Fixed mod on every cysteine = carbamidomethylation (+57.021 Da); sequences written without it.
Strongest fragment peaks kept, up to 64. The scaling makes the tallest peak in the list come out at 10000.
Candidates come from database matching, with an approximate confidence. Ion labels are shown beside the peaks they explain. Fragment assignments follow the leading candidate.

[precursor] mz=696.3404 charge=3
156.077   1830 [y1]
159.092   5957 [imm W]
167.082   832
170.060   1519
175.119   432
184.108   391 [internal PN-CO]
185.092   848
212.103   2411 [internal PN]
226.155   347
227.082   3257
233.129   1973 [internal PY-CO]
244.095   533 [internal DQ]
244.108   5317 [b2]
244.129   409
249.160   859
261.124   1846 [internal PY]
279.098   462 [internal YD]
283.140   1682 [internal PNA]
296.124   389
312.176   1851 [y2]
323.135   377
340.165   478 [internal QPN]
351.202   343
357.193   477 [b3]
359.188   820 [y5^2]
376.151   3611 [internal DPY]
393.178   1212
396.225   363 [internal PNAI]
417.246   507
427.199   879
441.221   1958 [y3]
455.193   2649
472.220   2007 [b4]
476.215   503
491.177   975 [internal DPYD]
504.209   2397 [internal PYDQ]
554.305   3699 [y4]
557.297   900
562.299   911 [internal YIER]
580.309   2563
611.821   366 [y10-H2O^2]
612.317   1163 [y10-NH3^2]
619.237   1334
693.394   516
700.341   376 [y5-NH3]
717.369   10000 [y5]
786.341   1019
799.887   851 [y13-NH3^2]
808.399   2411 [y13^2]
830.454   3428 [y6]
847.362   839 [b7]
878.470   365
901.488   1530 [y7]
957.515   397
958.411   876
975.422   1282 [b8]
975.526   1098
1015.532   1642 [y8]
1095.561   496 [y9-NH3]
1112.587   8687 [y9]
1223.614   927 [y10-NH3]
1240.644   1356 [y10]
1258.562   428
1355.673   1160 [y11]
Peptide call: WGIDPYDQPNAIYIERH
Confidence: very high
Other possibilities: none close
PTMs: none; Precursor mass error: +4.1 ppm; Intensity explained: 76%; Taxon: Mus musculus

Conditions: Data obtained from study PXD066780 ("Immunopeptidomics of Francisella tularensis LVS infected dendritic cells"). Digestion enzyme: none used. Data were collected on Q Exactive.